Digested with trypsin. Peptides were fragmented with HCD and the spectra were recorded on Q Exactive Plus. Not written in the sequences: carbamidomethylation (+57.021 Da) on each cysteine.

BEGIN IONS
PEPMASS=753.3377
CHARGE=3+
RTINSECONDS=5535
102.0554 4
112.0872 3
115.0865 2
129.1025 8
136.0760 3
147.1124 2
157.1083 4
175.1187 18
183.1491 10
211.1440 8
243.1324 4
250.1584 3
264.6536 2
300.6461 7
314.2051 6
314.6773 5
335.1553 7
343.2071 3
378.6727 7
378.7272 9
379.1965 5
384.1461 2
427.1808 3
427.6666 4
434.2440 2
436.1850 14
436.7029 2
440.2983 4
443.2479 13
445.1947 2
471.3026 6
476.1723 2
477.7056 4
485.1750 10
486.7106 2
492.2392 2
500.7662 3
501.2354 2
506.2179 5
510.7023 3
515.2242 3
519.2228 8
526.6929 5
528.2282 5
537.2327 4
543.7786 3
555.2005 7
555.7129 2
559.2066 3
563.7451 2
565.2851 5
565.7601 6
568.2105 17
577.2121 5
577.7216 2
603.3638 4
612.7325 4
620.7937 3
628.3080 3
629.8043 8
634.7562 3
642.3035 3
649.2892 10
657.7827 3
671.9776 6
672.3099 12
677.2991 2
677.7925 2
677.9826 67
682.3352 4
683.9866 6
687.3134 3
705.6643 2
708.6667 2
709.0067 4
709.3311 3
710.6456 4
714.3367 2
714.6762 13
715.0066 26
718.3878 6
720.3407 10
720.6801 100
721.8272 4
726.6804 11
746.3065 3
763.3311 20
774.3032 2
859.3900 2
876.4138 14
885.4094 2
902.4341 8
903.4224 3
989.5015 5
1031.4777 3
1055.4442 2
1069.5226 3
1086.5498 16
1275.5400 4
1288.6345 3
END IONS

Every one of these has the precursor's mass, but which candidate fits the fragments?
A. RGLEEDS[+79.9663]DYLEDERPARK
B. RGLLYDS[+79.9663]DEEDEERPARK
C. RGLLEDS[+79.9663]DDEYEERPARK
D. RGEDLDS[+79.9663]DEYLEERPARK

Answer: B
The number of matched b and y ions is 5 for A, 12 for B, 6 for C and 5 for D.

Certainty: 0.90
Fragment ions: [(102.0554, "immonium E"), (112.0872, "immonium R-NH3"), (129.1025, "y1-H2O"), (136.0760, "immonium Y"), (147.1124, "y1"), (314.2051, "y5^2+"), (378.7272, "y6^2+"), (434.2440, "y7-H2O^2+"), (440.2983, "b4"), (443.2479, "y7^2+"), (471.3026, "y4"), (500.7662, "y8^2+"), (565.2851, "y9^2+"), (603.3638, "b5"), (620.7937, "y10-H2O^2+"), (629.8043, "y10^2+"), (687.3134, "y11^2+"), (718.3878, "b6"), (720.6801, "precursor-H3PO4^3+"), (721.8272, "y12-H3PO4^2+"), (902.4341, "b8-H3PO4"), (1031.4777, "b9-H3PO4"), (1275.5400, "b11-H3PO4")]